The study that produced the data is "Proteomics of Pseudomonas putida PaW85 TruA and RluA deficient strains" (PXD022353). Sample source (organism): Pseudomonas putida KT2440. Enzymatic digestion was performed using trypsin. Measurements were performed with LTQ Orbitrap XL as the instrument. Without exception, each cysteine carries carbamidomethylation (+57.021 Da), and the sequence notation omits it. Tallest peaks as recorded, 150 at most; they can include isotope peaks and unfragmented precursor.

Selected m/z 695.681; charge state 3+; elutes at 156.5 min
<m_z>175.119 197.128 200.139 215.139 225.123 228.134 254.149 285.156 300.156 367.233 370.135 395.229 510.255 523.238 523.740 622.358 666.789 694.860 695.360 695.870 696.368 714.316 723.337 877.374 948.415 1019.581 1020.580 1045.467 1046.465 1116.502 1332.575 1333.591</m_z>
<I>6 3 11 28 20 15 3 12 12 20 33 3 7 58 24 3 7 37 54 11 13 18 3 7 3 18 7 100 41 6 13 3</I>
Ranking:
* ELGINLIDTAPAYGHSEER: 99%
Formula: C90H141N25O32
Share of listed intensity explained: 66%
Backbone bonds with an ion: 9 of 18
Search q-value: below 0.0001
Organism: Pseudomonas putida
Residues the ladder does not order: E1-G3, I4-L6, D8-T9, G14-E18
Peak identities: 175.119 y(1) +R, 714.316 y(6), 877.374 y(7) +Y, 948.415 y(8) +A, 1045.467 y(9) +P, 523.238 y(9)++, 1116.502 y(10) +A, 1332.575 y(12) +DT, 666.789 y(12)++, 723.337 y(13)++ +I, 300.156 b(3) +ELG, 225.123 b(2)-H2O, 395.229 b(4)-H2O, 510.255 b(5)-NH3, 622.358 b(6)-H2O, 215.139 a(2), 200.139 int. IN-CO, 228.134 int. IN, 285.156 int. GIN, 523.740 y(9)++ iso1, 1046.465 y(9) iso1